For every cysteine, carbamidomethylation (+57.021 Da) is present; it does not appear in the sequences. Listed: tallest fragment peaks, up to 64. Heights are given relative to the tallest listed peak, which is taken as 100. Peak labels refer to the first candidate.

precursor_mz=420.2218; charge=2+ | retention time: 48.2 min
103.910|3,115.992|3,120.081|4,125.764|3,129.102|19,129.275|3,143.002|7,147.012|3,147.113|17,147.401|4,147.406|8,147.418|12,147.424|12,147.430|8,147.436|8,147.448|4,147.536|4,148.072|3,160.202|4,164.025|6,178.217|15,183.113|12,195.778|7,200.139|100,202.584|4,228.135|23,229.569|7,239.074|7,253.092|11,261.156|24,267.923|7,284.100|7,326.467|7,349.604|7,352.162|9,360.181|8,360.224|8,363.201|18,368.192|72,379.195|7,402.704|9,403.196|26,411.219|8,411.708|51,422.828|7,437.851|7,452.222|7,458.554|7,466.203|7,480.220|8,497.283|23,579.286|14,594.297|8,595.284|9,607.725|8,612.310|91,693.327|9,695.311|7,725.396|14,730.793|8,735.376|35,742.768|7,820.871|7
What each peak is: 147.113 is y(1), 261.156 is y(2), 360.224 is y(3), 497.283 is y(4), 612.310 is y(5), 725.396 is y(6), 363.201 is y(6)++, 228.135 is b(2), 480.220 is b(4), 579.286 is b(5), 693.327 is b(6), 129.102 is y(1)-H2O, 594.297 is y(5)-H2O, 595.284 is y(5)-NH3, 200.139 is a(2), 452.222 is a(4), 411.219 is prec-H2O++, 411.708 is prec-NH3++, 253.092 is int. DH, 352.162 is int. DHV, 466.203 is int. DHVN
Peptide call: NLDHVNK
ID confidence: 99%
Molecular formula: C35H58N12O12; Bonds covered: 6 of 6

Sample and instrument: The method of fragmentation was HCD. Material: synthetic peptides.